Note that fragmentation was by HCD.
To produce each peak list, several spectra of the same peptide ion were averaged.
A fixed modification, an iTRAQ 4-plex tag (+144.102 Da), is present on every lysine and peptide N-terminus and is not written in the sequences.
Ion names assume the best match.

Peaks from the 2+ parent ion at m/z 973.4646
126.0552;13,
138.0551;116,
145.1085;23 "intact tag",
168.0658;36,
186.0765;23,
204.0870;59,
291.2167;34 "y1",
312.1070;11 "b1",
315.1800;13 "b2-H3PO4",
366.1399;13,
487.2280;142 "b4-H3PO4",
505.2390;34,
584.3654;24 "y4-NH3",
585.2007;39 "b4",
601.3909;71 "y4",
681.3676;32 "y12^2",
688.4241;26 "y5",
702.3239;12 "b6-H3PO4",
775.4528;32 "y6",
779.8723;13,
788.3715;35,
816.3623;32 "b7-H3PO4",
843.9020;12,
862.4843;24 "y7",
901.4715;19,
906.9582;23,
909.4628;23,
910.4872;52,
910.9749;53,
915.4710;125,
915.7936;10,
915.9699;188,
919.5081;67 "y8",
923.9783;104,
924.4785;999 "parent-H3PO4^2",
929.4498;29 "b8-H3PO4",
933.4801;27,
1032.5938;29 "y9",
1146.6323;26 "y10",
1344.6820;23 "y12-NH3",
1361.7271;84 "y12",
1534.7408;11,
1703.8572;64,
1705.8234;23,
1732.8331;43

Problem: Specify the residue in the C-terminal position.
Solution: Lysine, i.e. K.

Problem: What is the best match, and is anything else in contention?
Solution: S(ph)TGDSQNLGSSSPGRK (90%); ST(ph)GDSQNLGSSSPGRK (5%)
The fragments leave the site open.